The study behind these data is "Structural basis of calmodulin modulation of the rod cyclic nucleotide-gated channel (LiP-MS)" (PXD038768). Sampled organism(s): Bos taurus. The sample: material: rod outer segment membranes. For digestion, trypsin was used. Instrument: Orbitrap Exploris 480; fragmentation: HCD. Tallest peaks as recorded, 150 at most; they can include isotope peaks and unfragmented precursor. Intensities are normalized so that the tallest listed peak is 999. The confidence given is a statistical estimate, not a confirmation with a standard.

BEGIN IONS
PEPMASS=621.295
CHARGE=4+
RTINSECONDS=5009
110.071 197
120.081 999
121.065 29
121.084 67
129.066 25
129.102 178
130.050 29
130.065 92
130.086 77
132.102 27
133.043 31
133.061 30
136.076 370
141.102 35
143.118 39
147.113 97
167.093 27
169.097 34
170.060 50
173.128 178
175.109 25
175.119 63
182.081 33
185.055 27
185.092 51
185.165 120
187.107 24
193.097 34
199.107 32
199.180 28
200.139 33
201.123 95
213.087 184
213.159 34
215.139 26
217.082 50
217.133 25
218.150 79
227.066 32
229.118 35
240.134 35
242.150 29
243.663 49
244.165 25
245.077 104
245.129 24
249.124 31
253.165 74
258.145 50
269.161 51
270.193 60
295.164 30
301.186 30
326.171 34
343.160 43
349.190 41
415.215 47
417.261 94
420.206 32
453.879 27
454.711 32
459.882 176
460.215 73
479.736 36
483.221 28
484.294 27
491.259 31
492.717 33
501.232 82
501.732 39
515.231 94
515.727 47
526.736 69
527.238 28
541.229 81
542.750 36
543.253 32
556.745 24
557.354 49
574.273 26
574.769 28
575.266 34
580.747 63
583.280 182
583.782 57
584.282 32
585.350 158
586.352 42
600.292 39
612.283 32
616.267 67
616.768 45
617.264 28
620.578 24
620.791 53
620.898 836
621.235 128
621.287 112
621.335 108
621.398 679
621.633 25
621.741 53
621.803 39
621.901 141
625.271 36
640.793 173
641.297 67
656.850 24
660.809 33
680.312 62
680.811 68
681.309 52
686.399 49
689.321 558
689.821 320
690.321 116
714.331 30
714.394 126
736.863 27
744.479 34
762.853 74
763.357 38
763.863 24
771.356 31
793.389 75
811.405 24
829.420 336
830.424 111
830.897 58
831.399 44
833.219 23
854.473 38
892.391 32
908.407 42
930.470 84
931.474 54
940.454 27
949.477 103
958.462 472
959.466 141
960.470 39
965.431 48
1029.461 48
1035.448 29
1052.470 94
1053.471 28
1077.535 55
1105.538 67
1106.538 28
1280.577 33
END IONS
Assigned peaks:
147.113	y(1) +K
218.150	y(2) +A
349.190	y(3) +M
600.292	y(5) +NH
714.331	y(6) +N
908.407	y(7) +H(cam)
454.711	y(7)^2
965.431	y(8) +G
483.221	y(8)^2
1052.470	y(9) +S
526.736	y(9)^2
583.280	y(10)^2 +L
1280.577	y(11) +D
640.793	y(11)^2
689.321	y(12)^2 +P
459.882	y(12)^3
762.853	y(13)^2 +F
270.193	b(2) +LR
417.261	b(3) +F
585.350	b(5) +PA
714.394	b(6) +E
829.420	b(7) +D
415.215	b(7)^2
958.462	b(8) +E
479.736	b(8)^2
1105.538	b(9) +F
129.102	y(1)-H2O
130.086	y(1)-NH3
200.139	y(2)-H2O
201.123	y(2)-NH3
1035.448	y(9)-NH3
574.273	y(10)-H2O^2
574.769	y(10)-NH3^2
680.312	y(12)-H2O^2
680.811	y(12)-NH3^2
253.165	b(2)-NH3
811.405	b(7)-H2O
940.454	b(8)-H2O
557.354	a(5)
686.399	a(6)
930.470	a(8)
1077.535	a(9)
141.102	int. PA-CO
169.097	int. PA
185.092	int. PD-CO
213.087	int. PD
217.082	int. ED-CO
217.133	int. FP-CO
227.066	int. ED-H2O
229.118	int. DL
240.134	int. LSG-H2O
245.077	int. ED
245.129	int. FP
258.145	int. LSG
326.171	int. PDL
110.071	imm H
120.081	imm F
121.084	imm F iso1
460.215	y(12)^3 iso1
527.238	y(9)^2 iso1
575.266	y(10)-NH3^2 iso1
583.782	y(10)^2 iso1
584.282	y(10)^2 iso2
586.352	b(5) iso1
641.297	y(11)^2 iso1
681.309	y(12)-NH3^2 iso1
689.821	y(12)^2 iso1
690.321	y(12)^2 iso2
763.357	y(13)^2 iso1
763.863	y(13)^2 iso2
830.424	b(7) iso1
931.474	a(8) iso1
959.466	b(8) iso1
960.470	b(8) iso2
1053.471	y(9) iso1
1106.538	b(9) iso1
Ranking:
  LRFPAEDEFPDLSGH(cam)NNHMAK - tentative, 60%
  LRFPAEDEFPDLSGHNNH(cam)MAK - doubtful, 10%
The doubt is over which residue is modified.
Neutral mass: 2481.151 Da